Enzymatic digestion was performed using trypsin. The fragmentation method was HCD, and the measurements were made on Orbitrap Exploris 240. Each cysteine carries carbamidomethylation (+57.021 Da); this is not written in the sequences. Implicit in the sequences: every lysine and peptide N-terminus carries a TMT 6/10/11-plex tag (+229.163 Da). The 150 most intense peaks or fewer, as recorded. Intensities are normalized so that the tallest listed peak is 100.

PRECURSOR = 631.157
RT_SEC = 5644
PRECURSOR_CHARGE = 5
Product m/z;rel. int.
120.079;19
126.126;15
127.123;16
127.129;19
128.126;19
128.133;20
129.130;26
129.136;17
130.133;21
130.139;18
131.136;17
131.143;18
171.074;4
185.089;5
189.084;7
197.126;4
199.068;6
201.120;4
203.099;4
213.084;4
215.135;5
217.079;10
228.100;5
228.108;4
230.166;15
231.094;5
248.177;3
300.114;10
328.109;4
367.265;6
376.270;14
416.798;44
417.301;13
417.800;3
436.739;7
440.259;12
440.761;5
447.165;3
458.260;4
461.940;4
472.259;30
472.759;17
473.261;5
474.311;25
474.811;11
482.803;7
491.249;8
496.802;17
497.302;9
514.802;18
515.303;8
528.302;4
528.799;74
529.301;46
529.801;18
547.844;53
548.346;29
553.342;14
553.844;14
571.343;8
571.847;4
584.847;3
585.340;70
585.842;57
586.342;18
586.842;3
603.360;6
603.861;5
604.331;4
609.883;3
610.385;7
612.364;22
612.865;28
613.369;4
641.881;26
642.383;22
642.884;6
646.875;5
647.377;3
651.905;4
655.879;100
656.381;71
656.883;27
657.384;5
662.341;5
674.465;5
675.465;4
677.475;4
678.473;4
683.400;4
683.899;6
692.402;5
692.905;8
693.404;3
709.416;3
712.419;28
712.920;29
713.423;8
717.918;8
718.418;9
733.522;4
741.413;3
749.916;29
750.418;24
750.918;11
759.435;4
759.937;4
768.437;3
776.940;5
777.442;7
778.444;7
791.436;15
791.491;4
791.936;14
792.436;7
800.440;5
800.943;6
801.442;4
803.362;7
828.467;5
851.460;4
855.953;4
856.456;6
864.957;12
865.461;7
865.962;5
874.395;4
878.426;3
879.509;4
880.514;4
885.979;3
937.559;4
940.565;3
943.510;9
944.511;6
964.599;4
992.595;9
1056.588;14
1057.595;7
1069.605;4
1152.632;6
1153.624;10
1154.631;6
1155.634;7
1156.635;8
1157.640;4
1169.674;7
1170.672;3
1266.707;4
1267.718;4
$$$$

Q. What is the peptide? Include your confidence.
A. RM[Oxidation]EPIAIIITDTEISEFDVKK
Certainty: 99%

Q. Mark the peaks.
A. y7++ at 655.879 | b7++ at 528.799 | y7++ isotope at 656.381 | b8++ at 585.340 | b8++ isotope at 585.842 | y5++ at 547.844 | b7++ isotope at 529.301 | y3++ at 416.798 | b6++ at 472.259 | y8++ isotope at 712.920 | y5++ isotope at 548.346 | b11++ at 749.916 | y8++ at 712.419 | y6++ isotope at 612.865 | y7++ 2nd isotope at 656.883 | b9++ at 641.881 | tag reporter at 129.130 | y4++ at 474.311 | b11++ isotope at 750.418 | b9++ isotope at 642.383 | y6++ at 612.364 | tag reporter at 130.133 | tag reporter at 128.133 | tag reporter at 128.126 | F immonium at 120.079 | tag reporter at 127.129 | b7++ 2nd isotope at 529.801 | b8++ 2nd isotope at 586.342 | tag reporter at 131.143 | tag reporter at 130.139 | tag reporter at 129.136 | b6++ isotope at 472.759 | tag reporter at 131.136 | tag reporter at 127.123 | cleaved tag at 230.166 | tag reporter at 126.126 | b12-H2O++ at 791.436 | b7+ at 1056.588 | b12-H2O++ isotope at 791.936 | y1+ at 376.270 | y3++ isotope at 417.301 | b13++ at 864.957 | y4++ isotope at 474.811 | b11++ 2nd isotope at 750.918 | internal-TD at 217.079 | b6+ at 943.510 | b7-CH4SO+ at 992.595 | b10++ isotope at 692.905 | y8++ 2nd isotope at 713.423 | b5++ at 436.739 | b12-H2O++ 2nd isotope at 792.436 | b13++ isotope at 865.461 | b8+ at 1169.674 | y9++ isotope at 777.442 | internal-TD-CO at 189.084 | b7+ isotope at 1057.595 | b13-H2O++ isotope at 856.456 | y2++ at 367.265 | internal-TD-H2O at 199.068 | b6+ isotope at 944.511 | b10-H2O++ isotope at 683.899 | y6-H2O++ at 603.360 | b12++ isotope at 800.943 | b9++ 2nd isotope at 642.884 | b10++ at 692.402 | b12++ at 800.440 | internal-IT at 215.135 | b13++ 2nd isotope at 865.962 | y9++ at 776.940 | internal-TE at 231.094 | b3+ at 662.341 | b6++ 2nd isotope at 473.261 | y7-H2O++ at 646.875 | y7++ 3rd isotope at 657.384 | y6-H2O++ isotope at 603.861 | b13-H2O++ at 855.953 | internal-IT-H2O at 197.126 | b12++ 2nd isotope at 801.442 | y2+ at 733.522 | b6-CH4SO+ isotope at 880.514 | internal-IS at 201.120 | b10-H2O++ at 683.400 | internal-TE-CO at 203.099 | b6-CH4SO+ at 879.509 | y6++ 2nd isotope at 613.369 | internal-TE-H2O at 213.084 | y7-H2O++ isotope at 647.377 | y3++ 2nd isotope at 417.800 | internal-TDTE at 447.165 | b8+ isotope at 1170.672 | b8++ 3rd isotope at 586.842 | b10++ 2nd isotope at 693.404